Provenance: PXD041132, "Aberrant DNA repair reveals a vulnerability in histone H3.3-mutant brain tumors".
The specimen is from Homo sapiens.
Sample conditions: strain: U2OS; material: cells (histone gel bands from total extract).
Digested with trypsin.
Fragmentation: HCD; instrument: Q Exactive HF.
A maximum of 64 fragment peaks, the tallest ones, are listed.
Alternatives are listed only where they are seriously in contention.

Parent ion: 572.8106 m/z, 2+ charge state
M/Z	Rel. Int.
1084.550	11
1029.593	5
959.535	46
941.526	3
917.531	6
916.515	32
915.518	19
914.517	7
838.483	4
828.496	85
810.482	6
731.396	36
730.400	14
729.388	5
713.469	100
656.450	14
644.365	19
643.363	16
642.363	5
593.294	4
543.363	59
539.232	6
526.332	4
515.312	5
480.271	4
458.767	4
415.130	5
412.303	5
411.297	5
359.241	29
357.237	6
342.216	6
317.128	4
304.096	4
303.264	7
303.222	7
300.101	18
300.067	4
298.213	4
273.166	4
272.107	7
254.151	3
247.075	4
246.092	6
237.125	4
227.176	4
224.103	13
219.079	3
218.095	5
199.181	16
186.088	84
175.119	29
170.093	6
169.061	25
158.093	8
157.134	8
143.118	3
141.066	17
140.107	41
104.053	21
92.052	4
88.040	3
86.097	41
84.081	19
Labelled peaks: y1+ +R 175.119 | y2+ +K(prop) 359.241 | y3+ +K(prop) 543.363 | y4+ +L 656.450 | y5+ +G 713.469 | y5++ 357.237 | y6+ +D 828.496 | y7+ +M 959.535 | y7++ 480.271 | b2+ +AN 186.088 | b3+ +M 317.128 | y2-NH3+ 342.216 | y3-NH3+ 526.332 | y6-H2O+ 810.482 | y7-H2O+ 941.526 | b2-NH3+ 169.061 | b3-NH3+ 300.101 | b4-NH3+ 415.130 | a2+ 158.093 | NM-CO internal 218.095 | MD-CO internal 219.079 | NM internal 246.092 | MD internal 247.075 | LK(prop) internal 298.213 | MDG internal 304.096 | immonium L/I 86.097 | immonium D 88.040 | immonium M 104.053
Peptide: ANMDGLK(prop)K(prop)R
P(correct): 90%
PTMs: propionylation on K7 and propionylation on K8
Calculated monoisotopic mass: 1143.6070 Da
Precursor mass error: -0.3 ppm
Intensity explained: 62%
Bonds covered: 7 of 8
Observed mass: 1143.607 Da